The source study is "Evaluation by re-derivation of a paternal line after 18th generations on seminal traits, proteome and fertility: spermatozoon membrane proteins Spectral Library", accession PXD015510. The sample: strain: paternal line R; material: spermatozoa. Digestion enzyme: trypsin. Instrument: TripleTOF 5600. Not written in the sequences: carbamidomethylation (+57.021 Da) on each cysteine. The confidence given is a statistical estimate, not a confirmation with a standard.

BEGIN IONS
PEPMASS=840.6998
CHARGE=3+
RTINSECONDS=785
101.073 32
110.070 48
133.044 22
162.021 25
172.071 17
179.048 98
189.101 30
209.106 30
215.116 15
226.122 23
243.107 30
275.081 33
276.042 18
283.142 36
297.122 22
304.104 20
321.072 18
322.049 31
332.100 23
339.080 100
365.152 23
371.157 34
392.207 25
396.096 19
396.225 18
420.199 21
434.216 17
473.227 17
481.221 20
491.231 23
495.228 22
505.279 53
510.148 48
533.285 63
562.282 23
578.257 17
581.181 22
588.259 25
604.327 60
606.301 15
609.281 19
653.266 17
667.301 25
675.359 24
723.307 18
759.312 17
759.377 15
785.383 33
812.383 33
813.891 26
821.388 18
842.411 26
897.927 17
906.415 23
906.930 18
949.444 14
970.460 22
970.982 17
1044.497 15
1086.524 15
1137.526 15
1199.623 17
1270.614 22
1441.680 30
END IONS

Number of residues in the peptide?
The peptide is 26 residues long.

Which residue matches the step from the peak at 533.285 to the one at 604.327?
The observed gap, 71.042, agrees with the residue mass of alanine (A), 71.037.

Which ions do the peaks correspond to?
179.048 y_1, 339.080 y_2, 396.096 y_3, 510.148 y_5, 581.181 y_6, 396.225 b_4, 533.285 b_5, 604.327 b_6, 675.359 b_7, 1270.614 b_13, 1441.680 b_15, 785.383 b_16++, 813.891 b_17++, 842.411 b_18++, 970.460 b_20++, 759.377 b_8-NH3, 897.927 b_19-NH3++, 172.071 int GN, 209.106 int HA, 215.116 int NQ-CO, 243.107 int NQ, 275.081 int GGC, 283.142 int GPQ, 420.199 int GPQH, 434.216 int PQHA, 606.301 int PQHAAT, 101.073 Imm-Q, 110.070 Imm-H, 133.044 Imm-C(cam)

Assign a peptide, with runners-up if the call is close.
IGPQHAATNATHAGNQGGQQAGGGCC
Certainty: confident, 99%

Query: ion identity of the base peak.
m/z 339.080 is due to y_2, that is, the last 2 residues (CC), charge 1+.

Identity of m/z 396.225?
The signal at m/z 396.225 is annotated b_4: the first 4 residues (IGPQ), charge 1+.